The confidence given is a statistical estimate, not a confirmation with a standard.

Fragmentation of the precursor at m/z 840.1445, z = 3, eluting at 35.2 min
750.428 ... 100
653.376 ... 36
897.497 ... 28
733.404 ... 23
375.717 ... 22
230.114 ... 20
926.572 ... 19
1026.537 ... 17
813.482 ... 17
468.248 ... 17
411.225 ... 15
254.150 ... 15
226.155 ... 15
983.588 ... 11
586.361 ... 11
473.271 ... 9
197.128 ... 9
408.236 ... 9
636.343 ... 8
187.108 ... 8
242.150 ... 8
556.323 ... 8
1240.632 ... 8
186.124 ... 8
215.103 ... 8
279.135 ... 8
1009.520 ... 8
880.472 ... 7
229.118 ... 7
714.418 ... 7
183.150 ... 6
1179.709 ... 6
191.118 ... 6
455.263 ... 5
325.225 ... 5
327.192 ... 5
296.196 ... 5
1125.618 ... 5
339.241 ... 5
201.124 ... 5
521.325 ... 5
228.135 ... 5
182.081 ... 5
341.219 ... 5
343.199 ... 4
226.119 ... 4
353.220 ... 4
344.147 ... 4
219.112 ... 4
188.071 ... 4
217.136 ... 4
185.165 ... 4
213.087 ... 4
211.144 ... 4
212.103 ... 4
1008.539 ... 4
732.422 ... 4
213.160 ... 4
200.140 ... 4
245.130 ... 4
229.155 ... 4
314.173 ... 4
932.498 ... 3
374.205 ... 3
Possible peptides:
1. STGKVIQVIGPVVDVEFPPGRLPN: 99%
Modifications: none
Calculated monoisotopic mass: 2517.3955 Da
Backbone bonds with an ion: 17 of 23
Neutral mass: 2517.412 Da
Specificity: one end was not made by the enzyme
Peak labels: [(183.15, "int LP-28"), (185.17, "int VI-28"), (186.12, "int GK"), (187.11, "int VD-28"), (197.13, "int PV"), (201.12, "int VE-28"), (211.14, "int LP"), (212.10, "y2-18"), (213.09, "y2-17"), (213.16, "int VI"), (215.10, "int VD"), (217.14, "int FP-28"), (228.14, "b5-18^2+"), (229.12, "int VE"), (230.11, "y2"), (242.15, "int IQ"), (245.13, "int FP"), (254.15, "int GPV"), (296.20, "int PVV"), (314.17, "int VVD"), (327.19, "y6^2+"), (341.22, "int VIQ"), (343.20, "y3"), (344.15, "int DVE"), (353.22, "int GPVV"), (374.21, "b4"), (375.72, "y7^2+"), (408.24, "int PPGR"), (411.23, "int PVVD"), (455.26, "b5-18"), (473.27, "b5"), (521.33, "int PPGRL"), (556.32, "y5"), (586.36, "b6"), (636.34, "y6-17"), (653.38, "y6"), (714.42, "b7"), (733.40, "y7-17"), (750.43, "y7"), (813.48, "b8"), (880.47, "y8-17"), (897.50, "y8"), (926.57, "b9"), (983.59, "b10"), (1008.54, "y9-18"), (1009.52, "y9-17"), (1026.54, "y9"), (1125.62, "y10"), (1179.71, "b12"), (1240.63, "y11")]

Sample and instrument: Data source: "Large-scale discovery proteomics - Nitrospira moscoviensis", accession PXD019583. Sampled organism(s): Nitrospira moscoviensis. Sample conditions: strain: M-1; genome: NZ_CP011801.1; material: cells; medium: NOB mineral salts medium with nitrite; setting: membrane bioreactor, steady state; extract: membrane protein fraction (DDM solubilised). Digestion enzyme: chymotrypsin. The mass spectrometer was Q Exactive.